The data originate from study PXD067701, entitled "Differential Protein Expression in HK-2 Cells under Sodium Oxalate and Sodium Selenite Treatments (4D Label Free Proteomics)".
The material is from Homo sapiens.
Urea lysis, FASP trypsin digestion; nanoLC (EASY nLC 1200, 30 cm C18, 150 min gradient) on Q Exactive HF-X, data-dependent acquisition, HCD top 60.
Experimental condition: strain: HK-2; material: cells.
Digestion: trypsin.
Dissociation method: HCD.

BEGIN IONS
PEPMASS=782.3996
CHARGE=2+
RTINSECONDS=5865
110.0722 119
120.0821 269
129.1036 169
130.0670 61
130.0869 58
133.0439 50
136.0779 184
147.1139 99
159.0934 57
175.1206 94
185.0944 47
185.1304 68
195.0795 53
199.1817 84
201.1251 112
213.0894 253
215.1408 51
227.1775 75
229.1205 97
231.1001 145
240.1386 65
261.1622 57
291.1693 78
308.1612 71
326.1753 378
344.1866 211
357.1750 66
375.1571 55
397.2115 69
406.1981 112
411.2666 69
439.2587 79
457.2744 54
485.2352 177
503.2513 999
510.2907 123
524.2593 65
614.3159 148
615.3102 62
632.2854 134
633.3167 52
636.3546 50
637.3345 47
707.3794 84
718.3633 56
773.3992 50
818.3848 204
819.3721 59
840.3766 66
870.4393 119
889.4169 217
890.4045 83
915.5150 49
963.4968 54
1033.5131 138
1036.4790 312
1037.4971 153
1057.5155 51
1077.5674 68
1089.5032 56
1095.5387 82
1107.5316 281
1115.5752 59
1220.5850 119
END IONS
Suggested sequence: QKSLMSLGNEAEEK [90%]
Modified residues: none
Molecular formula: C64H110N18O25S
Precursor error: +15.1 ppm
Bond coverage: 5 of 13
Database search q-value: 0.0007
Protein match: Zinc finger ZZ-type and EF-hand domain-containing protein 1 (ZZEF1, O43149)
Location: 1390-1403
Measured neutral mass: 1562.785 Da
Ions assigned: y_1-H2O (129.1036), y_1-NH3 (130.0869), y_1 (147.1139), b_2-NH3 (240.1386), b_3 (344.1866), b_4-H2O (439.2587), b_4 (457.2744), y_13^2 (718.3633), y_8 (889.4169), y_10-H2O (1089.5032), y_11 (1220.5850)